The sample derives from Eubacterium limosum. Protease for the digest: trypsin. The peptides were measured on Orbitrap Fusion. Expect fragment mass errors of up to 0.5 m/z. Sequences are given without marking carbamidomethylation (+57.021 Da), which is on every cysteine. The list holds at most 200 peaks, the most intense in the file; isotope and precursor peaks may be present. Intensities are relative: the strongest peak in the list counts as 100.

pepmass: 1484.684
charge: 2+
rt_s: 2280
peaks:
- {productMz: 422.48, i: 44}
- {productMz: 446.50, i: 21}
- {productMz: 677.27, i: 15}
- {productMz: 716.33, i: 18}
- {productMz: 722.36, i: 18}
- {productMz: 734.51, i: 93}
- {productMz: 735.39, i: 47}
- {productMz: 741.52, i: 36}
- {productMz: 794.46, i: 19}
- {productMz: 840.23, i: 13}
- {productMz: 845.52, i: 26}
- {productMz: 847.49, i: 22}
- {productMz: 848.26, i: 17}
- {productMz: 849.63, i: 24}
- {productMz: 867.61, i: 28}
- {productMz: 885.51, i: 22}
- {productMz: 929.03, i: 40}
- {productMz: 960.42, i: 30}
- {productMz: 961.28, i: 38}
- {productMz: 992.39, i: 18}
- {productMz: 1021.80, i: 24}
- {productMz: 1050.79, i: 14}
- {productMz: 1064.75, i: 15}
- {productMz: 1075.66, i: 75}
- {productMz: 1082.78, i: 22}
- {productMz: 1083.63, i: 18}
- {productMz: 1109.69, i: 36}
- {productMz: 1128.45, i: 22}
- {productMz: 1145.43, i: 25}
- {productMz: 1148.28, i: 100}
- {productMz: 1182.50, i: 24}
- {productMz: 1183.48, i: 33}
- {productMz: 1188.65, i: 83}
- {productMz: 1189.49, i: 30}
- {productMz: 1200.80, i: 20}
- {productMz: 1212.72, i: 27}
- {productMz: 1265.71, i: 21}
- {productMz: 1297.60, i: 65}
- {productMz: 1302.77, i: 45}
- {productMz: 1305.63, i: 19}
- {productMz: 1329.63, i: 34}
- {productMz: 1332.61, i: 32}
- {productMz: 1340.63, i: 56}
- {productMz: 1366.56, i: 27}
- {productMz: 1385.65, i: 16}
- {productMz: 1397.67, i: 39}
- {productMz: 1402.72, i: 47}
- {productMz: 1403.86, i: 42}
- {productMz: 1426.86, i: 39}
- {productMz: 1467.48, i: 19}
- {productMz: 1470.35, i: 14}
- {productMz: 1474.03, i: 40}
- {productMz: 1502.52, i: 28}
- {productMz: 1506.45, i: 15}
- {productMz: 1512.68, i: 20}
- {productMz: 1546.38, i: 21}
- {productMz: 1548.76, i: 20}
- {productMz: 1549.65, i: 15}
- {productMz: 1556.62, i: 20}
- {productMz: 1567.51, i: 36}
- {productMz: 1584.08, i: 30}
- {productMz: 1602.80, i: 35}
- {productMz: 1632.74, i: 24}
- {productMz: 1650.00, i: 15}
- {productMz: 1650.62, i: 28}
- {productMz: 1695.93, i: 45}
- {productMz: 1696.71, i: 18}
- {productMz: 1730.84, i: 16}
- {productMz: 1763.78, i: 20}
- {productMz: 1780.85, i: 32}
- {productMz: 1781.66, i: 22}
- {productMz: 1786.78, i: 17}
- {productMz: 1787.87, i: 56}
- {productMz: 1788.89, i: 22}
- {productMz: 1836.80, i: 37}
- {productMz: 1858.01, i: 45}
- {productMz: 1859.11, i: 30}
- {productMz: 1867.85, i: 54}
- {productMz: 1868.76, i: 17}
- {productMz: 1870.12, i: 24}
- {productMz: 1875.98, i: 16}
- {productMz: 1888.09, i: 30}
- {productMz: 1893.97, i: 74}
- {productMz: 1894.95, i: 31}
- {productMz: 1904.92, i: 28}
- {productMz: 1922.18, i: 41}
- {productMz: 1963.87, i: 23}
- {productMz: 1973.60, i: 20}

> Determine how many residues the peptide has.
Residues: 27.

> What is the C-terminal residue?
Arginine (R).

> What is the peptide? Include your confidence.
SLSTEFESNADGQEATLLDLIGEEDER (high)

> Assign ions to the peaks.
677.27  y5
716.33  y6-H2O
734.51  y6
735.39  y6 isotope
794.46  b7
847.49  y7
960.42  y8
1075.66  y9
1188.65  y10
1189.49  y10 isotope
1366.56  b13
1402.72  y12
1403.86  y12 isotope
1474.03  y13
1548.76  b15-H2O
1549.65  b15-H2O isotope
1602.80  y14
1650.62  b16-NH3
1730.84  y15
1763.78  b17-NH3
1780.85  b17
1781.66  b17 isotope
1787.87  y16
1788.89  y16 isotope
1875.98  b18-H2O
1893.97  b18
1894.95  b18 isotope